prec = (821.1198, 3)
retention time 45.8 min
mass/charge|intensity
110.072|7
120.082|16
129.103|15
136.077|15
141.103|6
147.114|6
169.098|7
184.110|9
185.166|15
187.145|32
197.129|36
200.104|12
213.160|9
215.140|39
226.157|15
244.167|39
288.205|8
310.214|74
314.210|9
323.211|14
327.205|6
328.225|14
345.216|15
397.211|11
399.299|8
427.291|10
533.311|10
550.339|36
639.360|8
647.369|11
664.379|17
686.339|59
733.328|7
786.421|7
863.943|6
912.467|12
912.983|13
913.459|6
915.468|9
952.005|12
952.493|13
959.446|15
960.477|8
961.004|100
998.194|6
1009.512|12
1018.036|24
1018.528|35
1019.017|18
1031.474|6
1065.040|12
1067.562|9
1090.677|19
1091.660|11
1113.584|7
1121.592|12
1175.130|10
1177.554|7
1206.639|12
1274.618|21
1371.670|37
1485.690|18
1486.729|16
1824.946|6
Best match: ITLVNPPKINPPFDEFFFTPK (confidence 99%)
Formula: C121H177N25O30
Matched intensity: 70%
Backbone bonds with an ion: 15 of 20
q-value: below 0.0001
Measured neutral mass: 2460.338 Da
Order not fixed by the main ion series: I1-T2, K8-N10, F13-D14
Assigned peaks:
961.00 y(16) 2+
310.21 b(3)-H2O
686.34 y(11) 2+
215.14 b(2)
244.17 y(2)
1371.67 y(11)
550.34 internal-PPKIN
197.13 b(2)-H2O
187.15 a(2)
1018.04 y(17) 2+
1274.62 y(10)
1090.68 b(10)
120.08 F immonium
185.17 internal-LV-CO
345.22 y(3)
226.16 y(2)-H2O
129.10 y(1)-H2O
323.21 internal-PPK
328.23 b(3)
952.49 y(16)-NH3 2+
952.01 y(16)-H2O 2+
1009.51 y(17)-NH3 2+
912.47 y(15) 2+
427.29 b(4)
314.21 internal-TLV
915.47 y(7)
1067.56 y(18) 2+
213.16 internal-LV
399.30 a(4)
639.36 y(5)
786.42 y(6)
1177.55 y(9)
733.33 internal-PPFDEF
327.21 y(3)-H2O
147.11 y(1)
863.94 y(14) 2+

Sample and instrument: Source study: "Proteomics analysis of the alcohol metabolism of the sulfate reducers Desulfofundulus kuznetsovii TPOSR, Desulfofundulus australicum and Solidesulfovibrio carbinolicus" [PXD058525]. Experimental condition: material: cells; genotype: wild type; treatment: electron donor: methanol; dose: 20 mM; medium: sulfate basal medium with cobalt and vitamin B12; time: mid-exponential phase. Digestion protease: trypsin. Measured on Orbitrap Exploris 480 (HCD).